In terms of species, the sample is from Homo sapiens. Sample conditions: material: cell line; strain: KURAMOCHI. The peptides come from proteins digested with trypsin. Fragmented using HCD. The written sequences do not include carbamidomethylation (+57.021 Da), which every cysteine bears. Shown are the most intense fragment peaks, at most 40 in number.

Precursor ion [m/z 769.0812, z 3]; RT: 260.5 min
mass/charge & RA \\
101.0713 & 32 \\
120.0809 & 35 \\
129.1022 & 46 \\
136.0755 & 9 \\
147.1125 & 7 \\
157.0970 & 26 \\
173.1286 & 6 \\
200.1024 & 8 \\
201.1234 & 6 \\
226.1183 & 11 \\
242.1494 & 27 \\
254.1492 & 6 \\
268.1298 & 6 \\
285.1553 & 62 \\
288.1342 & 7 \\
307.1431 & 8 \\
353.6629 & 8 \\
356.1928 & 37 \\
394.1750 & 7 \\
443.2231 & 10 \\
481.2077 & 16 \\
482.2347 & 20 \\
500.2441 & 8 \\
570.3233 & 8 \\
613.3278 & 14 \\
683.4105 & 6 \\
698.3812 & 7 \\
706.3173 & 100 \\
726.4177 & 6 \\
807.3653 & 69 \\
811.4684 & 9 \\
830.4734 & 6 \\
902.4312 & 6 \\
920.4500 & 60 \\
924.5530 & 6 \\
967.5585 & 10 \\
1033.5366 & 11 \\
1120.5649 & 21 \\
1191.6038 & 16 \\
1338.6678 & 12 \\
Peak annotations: 147.1125: y1; 307.1431: y2; 394.1750: y3; 481.2077: y4; 706.3173: y6; 353.6629: y6^2; 807.3653: y7; 920.4500: y8; 1033.5366: y9; 1120.5649: y10; 1191.6038: y11; 1338.6678: y12; 157.0970: b1; 285.1553: b2; 356.1928: b3; 443.2231: b4; 500.2441: b5; 613.3278: b6; 726.4177: b7; 967.5585: b9; 902.4312: y8-H2O; 268.1298: b2-NH3; 482.2347: b5-H2O; 129.1022: a1; 173.1286: internal SL-CO; 200.1024: internal QA; 201.1234: internal SL; 226.1183: internal PQ; 242.1494: internal LQ; 101.0713: immonium Q; 120.0809: immonium F
Sequence: (carb)-IQASGILQLFASLLTPQSSCK
Certainty: 0.99
PTMs: carbamylation on the N-terminus; Calculated monoisotopic mass: 2304.2148 Da; Intensity explained: 92%; Protein's organism: Homo sapiens; Precursor neutral mass: 2304.222 Da